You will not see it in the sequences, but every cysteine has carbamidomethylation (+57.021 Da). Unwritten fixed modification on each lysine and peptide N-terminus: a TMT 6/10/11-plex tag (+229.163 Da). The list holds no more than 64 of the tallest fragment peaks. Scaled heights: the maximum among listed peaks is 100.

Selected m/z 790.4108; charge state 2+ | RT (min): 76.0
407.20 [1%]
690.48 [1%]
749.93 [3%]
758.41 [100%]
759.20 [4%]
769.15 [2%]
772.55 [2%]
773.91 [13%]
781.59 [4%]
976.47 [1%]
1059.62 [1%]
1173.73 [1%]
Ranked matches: {"NLM[Oxidation]AQLQETMR": 0.60}
Explained peaks: 407.20 y3; 781.59 p-H2O^2; 1173.73 b8

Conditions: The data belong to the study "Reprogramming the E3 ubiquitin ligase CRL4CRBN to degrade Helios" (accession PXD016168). The sample was prepared from Homo sapiens. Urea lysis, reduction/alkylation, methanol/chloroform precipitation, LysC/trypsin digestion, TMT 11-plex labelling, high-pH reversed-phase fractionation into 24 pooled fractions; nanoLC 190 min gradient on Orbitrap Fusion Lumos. Recorded for this sample: run type: fraction series; strain: Jurkat; material: cells; health: T-cell acute lymphoblastic leukemia cell line; time: 4 hours; tmt channels: vehicle (DMSO) x3, ALV1 1 µM, ALV2 1 µM; fraction: 10. The protease here was trypsin. The instrument in this experiment was Orbitrap Fusion Lumos; ions were fragmented by CID. The fragment scans are low resolution (about ±0.5 m/z).